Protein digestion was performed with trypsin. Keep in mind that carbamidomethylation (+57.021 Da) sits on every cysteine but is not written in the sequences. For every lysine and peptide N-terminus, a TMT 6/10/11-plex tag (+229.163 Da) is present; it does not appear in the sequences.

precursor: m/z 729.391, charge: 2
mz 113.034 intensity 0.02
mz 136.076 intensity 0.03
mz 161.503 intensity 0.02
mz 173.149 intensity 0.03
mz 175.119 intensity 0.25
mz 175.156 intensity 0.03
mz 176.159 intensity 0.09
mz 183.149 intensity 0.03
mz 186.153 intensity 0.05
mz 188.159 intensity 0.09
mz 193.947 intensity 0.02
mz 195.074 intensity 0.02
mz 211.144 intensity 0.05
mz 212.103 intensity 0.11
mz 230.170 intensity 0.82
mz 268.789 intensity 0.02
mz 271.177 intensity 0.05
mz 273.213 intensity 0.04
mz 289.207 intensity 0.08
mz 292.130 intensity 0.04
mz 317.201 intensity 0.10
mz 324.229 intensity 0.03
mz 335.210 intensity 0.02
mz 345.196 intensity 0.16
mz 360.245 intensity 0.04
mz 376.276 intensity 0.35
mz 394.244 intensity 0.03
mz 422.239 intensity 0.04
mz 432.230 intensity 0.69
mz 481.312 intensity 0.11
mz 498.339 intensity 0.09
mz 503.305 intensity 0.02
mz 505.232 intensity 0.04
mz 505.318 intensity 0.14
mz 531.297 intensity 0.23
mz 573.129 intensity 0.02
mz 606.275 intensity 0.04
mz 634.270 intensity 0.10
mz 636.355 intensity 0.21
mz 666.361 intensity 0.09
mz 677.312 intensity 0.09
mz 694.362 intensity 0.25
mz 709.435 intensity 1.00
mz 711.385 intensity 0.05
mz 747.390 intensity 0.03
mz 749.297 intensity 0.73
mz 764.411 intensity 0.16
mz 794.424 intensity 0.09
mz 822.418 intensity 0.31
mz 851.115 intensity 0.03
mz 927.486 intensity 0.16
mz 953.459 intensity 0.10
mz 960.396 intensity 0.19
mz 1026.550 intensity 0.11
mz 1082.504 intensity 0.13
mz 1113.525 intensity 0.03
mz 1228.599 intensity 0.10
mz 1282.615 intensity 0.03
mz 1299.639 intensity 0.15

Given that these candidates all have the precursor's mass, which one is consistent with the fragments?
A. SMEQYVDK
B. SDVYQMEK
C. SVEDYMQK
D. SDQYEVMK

B fits best.

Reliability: 99%
Peak identities:
136.08,Imm-Y
230.17,intact tag
289.21,a(1)
317.20,b(1)
376.28,y(1)
432.23,b(2)
503.31,a(3)
505.32,y(2)
531.30,b(3)
636.36,y(3)
694.36,b(4)
747.39,y(4)-17
764.41,y(4)
794.42,a(5)
822.42,b(5)
927.49,y(5)
953.46,b(6)
1026.55,y(6)
1082.50,b(7)